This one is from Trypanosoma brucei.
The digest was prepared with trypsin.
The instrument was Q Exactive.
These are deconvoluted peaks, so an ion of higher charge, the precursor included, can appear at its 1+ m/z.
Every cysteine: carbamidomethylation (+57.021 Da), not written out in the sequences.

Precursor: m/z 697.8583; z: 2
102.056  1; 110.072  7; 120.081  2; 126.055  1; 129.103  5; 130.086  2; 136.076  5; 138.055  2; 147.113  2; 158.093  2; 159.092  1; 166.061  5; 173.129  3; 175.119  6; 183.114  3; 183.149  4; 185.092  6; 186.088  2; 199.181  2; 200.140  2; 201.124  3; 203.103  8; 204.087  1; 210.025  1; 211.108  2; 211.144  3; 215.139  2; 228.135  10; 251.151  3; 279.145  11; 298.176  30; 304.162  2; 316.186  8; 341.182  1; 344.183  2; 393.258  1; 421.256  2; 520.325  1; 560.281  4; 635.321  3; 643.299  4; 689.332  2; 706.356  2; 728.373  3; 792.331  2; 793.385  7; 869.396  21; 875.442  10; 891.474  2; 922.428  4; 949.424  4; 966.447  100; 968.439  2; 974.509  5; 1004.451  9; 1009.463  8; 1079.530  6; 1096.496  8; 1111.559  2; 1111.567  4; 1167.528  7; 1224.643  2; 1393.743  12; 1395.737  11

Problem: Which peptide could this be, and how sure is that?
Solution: TTILPPEAHMER (0.99)

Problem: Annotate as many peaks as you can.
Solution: [(175.119, "y1+"), (304.162, "y2+"), (643.299, "y5+"), (869.396, "y7+"), (966.447, "y8+"), (1079.530, "y9+"), (203.103, "b2+"), (316.186, "b3+"), (158.093, "y1-NH3+"), (949.424, "y8-NH3+"), (185.092, "b2-H2O+"), (298.176, "b3-H2O+"), (183.149, "internal LP-CO"), (211.144, "internal LP"), (215.139, "internal TI"), (102.056, "Imm-E"), (110.072, "Imm-H")]

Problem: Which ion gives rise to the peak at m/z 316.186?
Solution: The ion b3+ gives the peak at m/z 316.186; it corresponds to the first 3 residues (TTI), charge 1+.

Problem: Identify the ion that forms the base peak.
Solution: At m/z 966.447: y8+, corresponding to the last 8 residues (PPEAHMER), charge 1+.